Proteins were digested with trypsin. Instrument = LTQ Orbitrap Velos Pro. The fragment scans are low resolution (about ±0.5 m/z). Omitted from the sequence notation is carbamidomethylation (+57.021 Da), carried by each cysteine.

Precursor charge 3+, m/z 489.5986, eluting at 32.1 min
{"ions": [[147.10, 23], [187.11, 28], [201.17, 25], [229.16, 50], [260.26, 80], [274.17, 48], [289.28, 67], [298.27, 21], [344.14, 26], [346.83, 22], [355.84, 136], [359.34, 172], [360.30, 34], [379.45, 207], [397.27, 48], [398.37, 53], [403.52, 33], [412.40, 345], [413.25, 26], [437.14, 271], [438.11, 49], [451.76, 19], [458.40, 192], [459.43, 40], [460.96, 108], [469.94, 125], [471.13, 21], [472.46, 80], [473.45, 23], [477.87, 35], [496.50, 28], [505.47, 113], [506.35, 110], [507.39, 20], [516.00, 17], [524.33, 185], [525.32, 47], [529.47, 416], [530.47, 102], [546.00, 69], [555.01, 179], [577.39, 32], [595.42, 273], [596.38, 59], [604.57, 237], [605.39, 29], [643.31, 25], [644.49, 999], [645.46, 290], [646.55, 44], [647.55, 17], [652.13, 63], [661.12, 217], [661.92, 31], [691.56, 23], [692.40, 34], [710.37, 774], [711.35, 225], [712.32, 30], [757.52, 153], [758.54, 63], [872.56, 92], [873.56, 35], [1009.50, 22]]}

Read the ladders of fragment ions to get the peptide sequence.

The 3+ precursor ion, m/z 489.5986, has neutral mass 1465.774 Da.

The y-ion series, read from the C-terminus, with a start of 19.018 (water plus a proton):
y1 147.10: +128.08 = K/Q
y2 260.26: +113.16 = L/I
y3 359.34: +99.08 = V
y4 458.40: +99.06 = V
y5 529.47: +71.07 = A
y6 644.49: +115.02 = D
y7 757.52: +113.03 = L/I
y8 872.56: +115.04 = D
MH+ - last y ion: 594.22 = an unread stretch

For the b series, read from the N-terminus and start from a proton (1.007):
b 524.33: +523.32 = an unread stretch
b 710.37: +186.04 = maybe W, or A + D, or E + G, or S + V; order not shown
b 1009.50: +299.13 = maybe L/I + W; order not shown

Across the two ladders, b 524.33 to the complement of y 872.56: 70.90 = A

What the steps support is (523.32 Da)ADLDAVVL(K/Q); they leave the rest open. Read L as L or I.

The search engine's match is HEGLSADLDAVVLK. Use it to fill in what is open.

HEGLS weighs 523.239, for the gap of 523.32.
Its calculated mass is 1465.778 Da, and the precursor gives 1465.774.

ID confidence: confident, 99%
Fragment matches:
- y1, 147.10
- y2, 260.26
- b6++, 298.27
- b7++, 355.84
- y3, 359.34
- y3 isotope, 360.30
- y7++, 379.45
- b8++, 412.40
- y8++ or b4, 437.14
- y4, 458.40
- y4 isotope, 459.43
- b9-H2O++, 460.96
- b9++, 469.94
- y9++, 472.46
- b10++, 505.47
- b5, 524.33
- b5 isotope, 525.32
- y5, 529.47
- y5 isotope, 530.47
- b11++, 555.01
- b6-H2O, 577.39
- b6 or b12-H2O++, 595.42
- b12++, 604.57
- y6, 644.49
- y6 isotope, 645.46
- b13++, 661.12
- b7-H2O, 692.40
- b7, 710.37
- b7 isotope, 711.35
- y7, 757.52
- y7 isotope, 758.54
- y8, 872.56
- y8 isotope, 873.56
- b10, 1009.50